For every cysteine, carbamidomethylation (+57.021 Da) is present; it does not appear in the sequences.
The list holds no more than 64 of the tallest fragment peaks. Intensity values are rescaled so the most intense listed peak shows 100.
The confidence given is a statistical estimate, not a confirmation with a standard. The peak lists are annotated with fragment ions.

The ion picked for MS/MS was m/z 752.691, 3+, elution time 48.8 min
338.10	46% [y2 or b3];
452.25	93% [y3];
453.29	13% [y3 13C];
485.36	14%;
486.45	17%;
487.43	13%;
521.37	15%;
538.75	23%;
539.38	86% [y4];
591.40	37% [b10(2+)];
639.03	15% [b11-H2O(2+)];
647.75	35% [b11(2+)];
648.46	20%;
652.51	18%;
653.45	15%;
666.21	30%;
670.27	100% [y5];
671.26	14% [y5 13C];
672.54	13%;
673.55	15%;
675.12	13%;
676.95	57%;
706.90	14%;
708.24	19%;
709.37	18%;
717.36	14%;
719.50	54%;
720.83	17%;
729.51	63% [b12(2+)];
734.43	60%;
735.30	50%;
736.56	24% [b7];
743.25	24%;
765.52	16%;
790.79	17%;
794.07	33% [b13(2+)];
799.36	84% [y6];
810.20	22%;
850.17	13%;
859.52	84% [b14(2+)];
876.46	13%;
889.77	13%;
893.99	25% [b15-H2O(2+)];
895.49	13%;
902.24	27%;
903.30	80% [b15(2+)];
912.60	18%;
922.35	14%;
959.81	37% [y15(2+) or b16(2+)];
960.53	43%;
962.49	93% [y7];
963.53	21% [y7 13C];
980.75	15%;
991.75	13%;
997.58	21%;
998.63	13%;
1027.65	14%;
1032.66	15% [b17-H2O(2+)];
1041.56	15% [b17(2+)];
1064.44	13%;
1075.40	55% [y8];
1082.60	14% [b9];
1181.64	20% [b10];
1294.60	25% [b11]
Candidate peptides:
  SLHVLEGCWVLYEMSNYR [99%]
Calculated mass: 2255.0503 Da; Matched intensity: 58%; Backbone bonds with an ion: 9 of 17; Source protein: Gamma-crystallin C (Crygc, F1LQX2); Species: Rattus norvegicus; Precursor neutral mass: 2255.051 Da; Residues whose order the peaks leave open: S1-G7, C8-W9, N16-Y17

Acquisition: The sample comes from Rattus norvegicus. Experimental condition: strain: Brown Norway; material: retina. Protease used: trypsin. Analysis was carried out on LTQ Orbitrap Velos. Expect fragment mass errors of up to 0.5 m/z.